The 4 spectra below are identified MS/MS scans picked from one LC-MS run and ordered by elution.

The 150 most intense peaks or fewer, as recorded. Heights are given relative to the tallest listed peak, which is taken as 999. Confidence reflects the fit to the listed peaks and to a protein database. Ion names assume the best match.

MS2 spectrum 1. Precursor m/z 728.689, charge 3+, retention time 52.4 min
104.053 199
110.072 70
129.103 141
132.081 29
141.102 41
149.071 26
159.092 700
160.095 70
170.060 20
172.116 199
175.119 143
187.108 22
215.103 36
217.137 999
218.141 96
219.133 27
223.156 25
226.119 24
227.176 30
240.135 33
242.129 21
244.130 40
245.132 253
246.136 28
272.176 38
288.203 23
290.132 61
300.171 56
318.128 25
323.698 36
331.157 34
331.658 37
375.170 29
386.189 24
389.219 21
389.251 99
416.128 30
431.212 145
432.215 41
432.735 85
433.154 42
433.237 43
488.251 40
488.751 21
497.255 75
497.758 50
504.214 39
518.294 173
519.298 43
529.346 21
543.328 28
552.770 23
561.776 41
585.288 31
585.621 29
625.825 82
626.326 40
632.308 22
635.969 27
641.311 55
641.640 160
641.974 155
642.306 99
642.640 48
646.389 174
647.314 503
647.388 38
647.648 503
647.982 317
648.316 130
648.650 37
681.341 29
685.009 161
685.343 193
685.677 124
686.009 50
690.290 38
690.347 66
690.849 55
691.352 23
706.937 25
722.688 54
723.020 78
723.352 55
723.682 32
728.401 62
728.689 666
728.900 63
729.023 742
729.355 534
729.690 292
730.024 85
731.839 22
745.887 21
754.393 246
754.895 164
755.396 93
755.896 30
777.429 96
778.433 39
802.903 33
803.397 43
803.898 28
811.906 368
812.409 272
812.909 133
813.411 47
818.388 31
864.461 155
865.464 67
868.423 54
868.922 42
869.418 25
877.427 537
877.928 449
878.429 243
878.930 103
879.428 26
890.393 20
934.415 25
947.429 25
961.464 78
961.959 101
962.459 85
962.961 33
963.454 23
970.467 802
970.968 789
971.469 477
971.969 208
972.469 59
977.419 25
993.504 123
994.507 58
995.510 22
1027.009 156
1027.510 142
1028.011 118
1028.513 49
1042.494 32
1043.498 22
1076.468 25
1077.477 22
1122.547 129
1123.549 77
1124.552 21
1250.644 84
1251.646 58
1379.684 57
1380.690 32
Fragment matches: {"104.053": "Imm-M", "159.092": "Imm-W", "160.095": "Imm-W+i", "175.119": "y1", "217.137": "a2", "218.141": "a2+i", "244.130": "int. DK", "245.132": "b2", "246.136": "b2+i", "272.176": "int. LW-28", "288.203": "y2", "290.132": "int. WM-28", "300.171": "int. LW", "318.128": "int. WM", "323.698": "y5^2", "375.170": "int. MDK", "389.219": "y6^2", "389.251": "y3", "431.212": "b3", "432.215": "b3+i", "432.735": "y7^2", "433.154": "int. WMD", "433.237": "y7^2+i", "488.251": "y8-18^2", "488.751": "y8-18^2+i", "497.255": "y8^2", "497.758": "y8^2+i", "504.214": "int. MDKE", "518.294": "y4", "519.298": "y4+i", "552.770": "y9-18^2", "561.776": "y9^2", "585.288": "y14^3", "585.621": "y14^3+i", "625.825": "y10^2", "626.326": "y10^2+i", "646.389": "y5", "647.314": "y15^3", "647.388": "y5+i", "647.648": "y15^3+i", "647.982": "y15^3+2i", "648.316": "y15^3+3i", "681.341": "y11-18^2", "685.009": "y16^3", "685.343": "y16^3+i", "685.677": "y16^3+2i", "686.009": "y16^3+3i", "690.347": "y11^2", "690.849": "y11^2+i", "691.352": "y11^2+2i", "722.688": "prec-18^3", "723.020": "prec-17^3", "723.352": "prec-17^3+i", "723.682": "prec-17^3+2i", "728.689": "prec^3", "729.023": "prec^3+i", "729.355": "prec^3+2i", "729.690": "prec^3+3i", "745.887": "y12-17^2", "754.393": "y12^2", "754.895": "y12^2+i", "755.396": "y12^2+2i", "755.896": "y12^2+3i", "777.429": "y6", "778.433": "y6+i", "802.903": "y13-18^2", "803.397": "y13-17^2", "803.898": "y13-17^2+i", "811.906": "y13^2", "812.409": "y13^2+i", "812.909": "y13^2+2i", "813.411": "y13^2+3i", "864.461": "y7", "865.464": "y7+i", "868.423": "y14-18^2", "868.922": "y14-18^2+i", "869.418": "y14-18^2+2i", "877.427": "y14^2", "877.928": "y14^2+i", "878.429": "y14^2+2i", "878.930": "y14^2+3i", "934.415": "b7", "961.464": "y15-18^2", "961.959": "y15-17^2", "962.459": "y15-17^2+i", "962.961": "y15-17^2+2i", "963.454": "y15-17^2+3i", "970.467": "y15^2", "970.968": "y15^2+i", "971.469": "y15^2+2i", "971.969": "y15^2+3i", "993.504": "y8", "994.507": "y8+i", "995.510": "y8+2i", "1027.009": "y16^2", "1027.510": "y16^2+i", "1028.011": "y16^2+2i", "1028.513": "y16^2+3i", "1122.547": "y9", "1123.549": "y9+i", "1124.552": "y9+2i", "1250.644": "y10", "1251.646": "y10+i", "1379.684": "y11", "1380.690": "y11+i"}
Best match: MLWMDKEKEESMKETLR (99%)
Molecular formula: C93H154N24O30S3
Share of listed intensity explained: 88%
Order not shown by the fragments: none

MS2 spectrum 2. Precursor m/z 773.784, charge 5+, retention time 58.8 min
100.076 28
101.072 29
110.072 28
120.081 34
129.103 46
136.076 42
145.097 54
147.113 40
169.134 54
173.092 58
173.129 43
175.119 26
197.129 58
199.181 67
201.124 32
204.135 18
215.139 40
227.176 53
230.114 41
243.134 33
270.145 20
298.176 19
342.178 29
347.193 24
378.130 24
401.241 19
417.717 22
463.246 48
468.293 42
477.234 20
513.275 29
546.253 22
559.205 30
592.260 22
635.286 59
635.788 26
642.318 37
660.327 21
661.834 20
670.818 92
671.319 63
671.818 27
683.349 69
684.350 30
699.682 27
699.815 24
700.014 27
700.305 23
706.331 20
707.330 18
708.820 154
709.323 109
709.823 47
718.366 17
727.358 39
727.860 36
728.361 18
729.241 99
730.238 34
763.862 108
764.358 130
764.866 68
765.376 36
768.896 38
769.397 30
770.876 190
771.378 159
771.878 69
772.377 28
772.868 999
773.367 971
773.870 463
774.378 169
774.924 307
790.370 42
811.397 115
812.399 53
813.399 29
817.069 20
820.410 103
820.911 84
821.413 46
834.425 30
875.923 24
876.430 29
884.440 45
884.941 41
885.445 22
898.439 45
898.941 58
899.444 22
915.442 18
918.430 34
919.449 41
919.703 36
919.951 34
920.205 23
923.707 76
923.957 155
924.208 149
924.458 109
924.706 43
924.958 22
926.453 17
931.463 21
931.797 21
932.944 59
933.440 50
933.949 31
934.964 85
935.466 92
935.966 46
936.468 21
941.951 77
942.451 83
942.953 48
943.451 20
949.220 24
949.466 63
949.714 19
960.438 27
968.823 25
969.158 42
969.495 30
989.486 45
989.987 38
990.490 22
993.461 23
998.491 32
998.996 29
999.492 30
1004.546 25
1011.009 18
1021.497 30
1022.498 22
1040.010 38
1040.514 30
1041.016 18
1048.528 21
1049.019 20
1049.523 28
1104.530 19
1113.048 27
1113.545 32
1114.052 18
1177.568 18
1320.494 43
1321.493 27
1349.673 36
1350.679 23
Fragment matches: {"101.072": "Imm-Q", "110.072": "Imm-H", "129.103": "y1-18", "136.076": "Imm-Y", "145.097": "a2", "147.113": "y1", "173.092": "b2", "417.717": "y6^2", "463.246": "y3", "670.818": "y10^2", "671.319": "y10^2+i", "671.818": "y10^2+2i", "699.682": "b19^3", "700.014": "b19^3+i", "706.331": "y5", "707.330": "y5+i", "727.358": "y11^2", "727.860": "y11^2+i", "728.361": "y11^2+2i", "770.876": "y12^2", "771.378": "y12^2+i", "771.878": "y12^2+2i", "772.377": "y12^2+3i", "820.410": "y13^2", "820.911": "y13^2+i", "821.413": "y13^2+2i", "834.425": "y6", "875.923": "y14-17^2", "876.430": "y14-17^2+i", "884.440": "y14^2", "884.941": "y14^2+i", "885.445": "y14^2+2i", "898.439": "b16^2", "898.941": "b16^2+i", "899.444": "b16^2+2i", "926.453": "y15-17^2", "932.944": "b17-18^2", "933.440": "b17-18^2+i", "933.949": "b17-18^2+2i", "934.964": "y15^2", "935.466": "y15^2+i", "935.966": "y15^2+2i", "936.468": "y15^2+3i", "941.951": "b17^2", "942.451": "b17^2+i", "942.953": "b17^2+2i", "943.451": "b17^2+3i", "960.438": "b9", "968.823": "y24^3", "969.158": "y24^3+i", "969.495": "y24^3+2i", "989.486": "b18-18^2", "989.987": "b18-18^2+i", "990.490": "b18-18^2+2i", "998.491": "b18^2", "998.996": "b18^2+i", "999.492": "b18^2+2i", "1040.010": "b19-18^2", "1040.514": "b19-18^2+i", "1041.016": "b19-18^2+2i", "1048.528": "y8", "1049.523": "y8+i", "1104.530": "b20-17^2", "1113.048": "b20^2", "1113.545": "b20^2+i", "1114.052": "b20^2+2i", "1177.568": "y9"}
Best match: ATTEDRNTALETLHQNSITQVSIYEVDKQDC(+57.02)RK via the M+1 peak (90%)
Molecular formula: C160H263N49O60S
Share of listed intensity explained: 32%
Order not shown by the fragments: A1-T2, T3-A9, L10-N16, V26-D27, Q29-D30, C31-R32

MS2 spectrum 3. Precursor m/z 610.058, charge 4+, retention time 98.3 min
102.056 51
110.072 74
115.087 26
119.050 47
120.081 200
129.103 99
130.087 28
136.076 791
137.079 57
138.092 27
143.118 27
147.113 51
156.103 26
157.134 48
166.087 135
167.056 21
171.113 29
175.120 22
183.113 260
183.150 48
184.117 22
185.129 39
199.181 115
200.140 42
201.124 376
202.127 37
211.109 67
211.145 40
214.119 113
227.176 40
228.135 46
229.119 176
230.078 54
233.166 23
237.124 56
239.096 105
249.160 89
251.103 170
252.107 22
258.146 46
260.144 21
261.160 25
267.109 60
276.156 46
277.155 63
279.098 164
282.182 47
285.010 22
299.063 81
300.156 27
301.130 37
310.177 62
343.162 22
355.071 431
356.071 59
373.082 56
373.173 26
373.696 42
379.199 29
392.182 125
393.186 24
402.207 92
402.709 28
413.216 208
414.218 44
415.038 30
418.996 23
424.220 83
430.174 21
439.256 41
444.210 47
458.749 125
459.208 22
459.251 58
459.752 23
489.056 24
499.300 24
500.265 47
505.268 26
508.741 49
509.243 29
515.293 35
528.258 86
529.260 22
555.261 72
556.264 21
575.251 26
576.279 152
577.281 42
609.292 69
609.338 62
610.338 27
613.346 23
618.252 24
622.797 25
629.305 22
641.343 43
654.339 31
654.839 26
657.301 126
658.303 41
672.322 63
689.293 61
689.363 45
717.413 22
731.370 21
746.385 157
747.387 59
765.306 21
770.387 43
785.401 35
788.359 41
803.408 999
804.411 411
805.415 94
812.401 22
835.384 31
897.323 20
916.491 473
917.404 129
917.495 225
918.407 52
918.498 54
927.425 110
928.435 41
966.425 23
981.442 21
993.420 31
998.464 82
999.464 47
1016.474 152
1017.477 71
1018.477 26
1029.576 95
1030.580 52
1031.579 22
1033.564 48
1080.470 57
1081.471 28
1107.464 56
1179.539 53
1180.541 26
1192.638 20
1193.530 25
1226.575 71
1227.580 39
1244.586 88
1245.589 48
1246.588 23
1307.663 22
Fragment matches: {"102.056": "a1", "110.072": "Imm-H", "129.103": "y1-18", "130.087": "y1-17", "136.076": "Imm-Y", "137.079": "Imm-Y+i", "143.118": "int. IG-28", "147.113": "y1", "157.134": "int. AL-28", "171.113": "int. IG", "185.129": "int. AL", "199.181": "int. LI-28", "201.124": "a2", "202.127": "a2+i", "211.109": "b2-18", "214.119": "int. VN", "227.176": "int. LI", "228.135": "int. IGG", "229.119": "b2", "249.160": "int. YL-28", "251.103": "int. DY-28", "252.107": "int. DY-28+i", "258.146": "y2-18", "260.144": "int. MK", "267.109": "int. HE", "276.156": "y2", "277.155": "int. YL", "279.098": "int. DY", "300.156": "int. DAL", "301.130": "int. YH", "310.177": "b3-18", "373.173": "int. KED", "373.696": "y6^2", "392.182": "int. LDY", "393.186": "int. LDY+i", "402.207": "y7^2", "402.709": "y7^2+i", "413.216": "y3", "414.218": "int. LYH", "424.220": "b4-18", "430.174": "int. YHE", "444.210": "int. KEDA", "458.749": "y8^2", "459.251": "y8^2+i", "459.752": "y8^2+2i", "505.268": "int. LDYL", "508.741": "b9^2", "509.243": "b9^2+i", "515.293": "y9^2", "555.261": "b5-18", "556.264": "b5-18+i", "576.279": "y4", "577.281": "y4+i", "622.797": "b11^2", "654.339": "y11^2", "654.839": "y11^2+i", "689.363": "y5", "746.385": "y6", "747.387": "y6+i", "785.401": "y7-18", "803.408": "y7", "804.411": "y7+i", "805.415": "y7+2i", "812.401": "b7-18", "916.491": "y8", "917.495": "y8+i", "918.498": "y8+2i", "927.425": "b8-18", "928.435": "b8-18+i", "998.464": "b9-18", "999.464": "b9-18+i", "1016.474": "b9", "1017.477": "b9+i", "1018.477": "b9+2i", "1029.576": "y9", "1030.580": "y9+i", "1031.579": "y9+2i", "1192.638": "y10", "1226.575": "b11-18", "1227.580": "b11-18+i", "1244.586": "b11", "1245.589": "b11+i", "1246.588": "b11+2i", "1307.663": "y11"}
Best match: EVVNMKEDALDYLIGGLYHEK via the M+1 peak (90%)
Molecular formula: C109H170N26O35S
Share of listed intensity explained: 69%
Order not shown by the fragments: E1-V2, V3-A9

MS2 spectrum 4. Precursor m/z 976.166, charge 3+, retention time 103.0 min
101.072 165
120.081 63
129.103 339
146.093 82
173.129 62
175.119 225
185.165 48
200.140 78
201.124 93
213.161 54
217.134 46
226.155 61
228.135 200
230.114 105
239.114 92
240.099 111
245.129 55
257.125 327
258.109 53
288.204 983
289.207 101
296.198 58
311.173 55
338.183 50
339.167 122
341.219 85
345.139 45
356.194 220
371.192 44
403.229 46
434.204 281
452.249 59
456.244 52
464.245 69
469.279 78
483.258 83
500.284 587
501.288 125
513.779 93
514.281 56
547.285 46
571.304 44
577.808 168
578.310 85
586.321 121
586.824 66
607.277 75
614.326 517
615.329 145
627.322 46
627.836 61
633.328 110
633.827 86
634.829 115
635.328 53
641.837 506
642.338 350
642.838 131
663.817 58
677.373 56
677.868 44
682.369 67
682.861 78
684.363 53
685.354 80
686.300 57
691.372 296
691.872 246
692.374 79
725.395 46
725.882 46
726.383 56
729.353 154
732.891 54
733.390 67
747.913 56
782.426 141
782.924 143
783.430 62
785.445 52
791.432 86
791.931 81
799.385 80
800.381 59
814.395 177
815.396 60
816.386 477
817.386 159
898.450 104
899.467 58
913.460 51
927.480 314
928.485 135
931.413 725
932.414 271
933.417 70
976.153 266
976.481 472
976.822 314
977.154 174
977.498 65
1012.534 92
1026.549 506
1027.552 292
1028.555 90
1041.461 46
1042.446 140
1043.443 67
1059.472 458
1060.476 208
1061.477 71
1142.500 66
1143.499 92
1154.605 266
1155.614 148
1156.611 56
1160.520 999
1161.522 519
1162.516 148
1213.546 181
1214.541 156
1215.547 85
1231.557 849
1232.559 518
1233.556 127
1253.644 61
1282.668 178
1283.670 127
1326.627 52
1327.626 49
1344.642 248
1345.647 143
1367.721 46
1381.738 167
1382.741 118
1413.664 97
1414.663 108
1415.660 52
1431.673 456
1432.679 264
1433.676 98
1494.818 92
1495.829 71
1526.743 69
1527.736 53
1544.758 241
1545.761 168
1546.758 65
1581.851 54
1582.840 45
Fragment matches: {"101.072": "Imm-Q", "173.129": "int. LS-28", "175.119": "y1", "185.165": "int. LV-28", "200.140": "int. VQ-28", "201.124": "int. LS", "213.161": "int. LV", "226.155": "b2", "228.135": "int. VQ", "230.114": "int. TQ", "240.099": "int. QE-18", "257.125": "int. QQ", "258.109": "int. QE", "288.204": "y2", "289.207": "y2+i", "341.219": "int. LVQ", "345.139": "int. TQD", "356.194": "int. VQQ", "371.192": "int. QEL", "403.229": "y3", "456.244": "b4", "464.245": "b8^2", "469.279": "int. LVQQ", "483.258": "y4-17", "500.284": "y4", "501.288": "y4+i", "513.779": "b9^2", "514.281": "b9^2+i", "577.808": "b10^2", "578.310": "b10^2+i", "607.277": "y11-18^2", "614.326": "y5", "615.329": "y5+i", "633.328": "b11-17^2", "633.827": "b11-17^2+i", "641.837": "b11^2", "642.338": "b11^2+i", "642.838": "b11^2+2i", "663.817": "y12-18^2", "682.369": "b12-18^2", "682.861": "b12-17^2", "685.354": "b6", "686.300": "int. PTETQE", "691.372": "b12^2", "691.872": "b12^2+i", "692.374": "b12^2+2i", "729.353": "y6", "747.913": "b13^2", "782.426": "b14-18^2", "782.924": "b14-18^2+i", "783.430": "b14-18^2+2i", "791.432": "b14^2", "791.931": "b14^2+i", "814.395": "b7", "815.396": "b7+i", "816.386": "y7", "817.386": "y7+i", "927.480": "b8", "928.485": "b8+i", "931.413": "y8", "932.414": "y8+i", "933.417": "y8+2i", "1026.549": "b9", "1027.552": "b9+i", "1028.555": "b9+2i", "1041.461": "y9-18", "1042.446": "y9-17", "1043.443": "y9-17+i", "1059.472": "y9", "1060.476": "y9+i", "1061.477": "y9+2i", "1142.500": "y10-18", "1143.499": "y10-17", "1154.605": "b10", "1155.614": "b10+i", "1156.611": "b10+2i", "1160.520": "y10", "1161.522": "y10+i", "1162.516": "y10+2i", "1213.546": "y11-18", "1214.541": "y11-18+i", "1215.547": "y11-18+2i", "1231.557": "y11", "1232.559": "y11+i", "1233.556": "y11+2i", "1282.668": "b11", "1283.670": "b11+i", "1326.627": "y12-18", "1327.626": "y12-18+i", "1344.642": "y12", "1345.647": "y12+i", "1381.738": "b12", "1382.741": "b12+i", "1413.664": "y13-18", "1414.663": "y13-18+i", "1415.660": "y13-18+2i", "1431.673": "y13", "1432.679": "y13+i", "1433.676": "y13+2i", "1494.818": "b13", "1495.829": "b13+i", "1526.743": "y14-18", "1527.736": "y14-18+i", "1544.758": "y14", "1545.761": "y14+i", "1546.758": "y14+2i", "1581.851": "b14"}
Best match: KPTETQELVQQVLSLATQDSDNPDLR via the M+1 peak (90%)
Molecular formula: C123H205N35O47
Share of listed intensity explained: 82%
Order not shown by the fragments: K1-P2, T3-E4, T5-Q6

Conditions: Organism of origin: Homo sapiens. Sample details: material: bladder tissue; method: LC-MS/MS, Q Exactive HF. The peptides come from proteins digested with trypsin. The peptide ions were fragmented by HCD.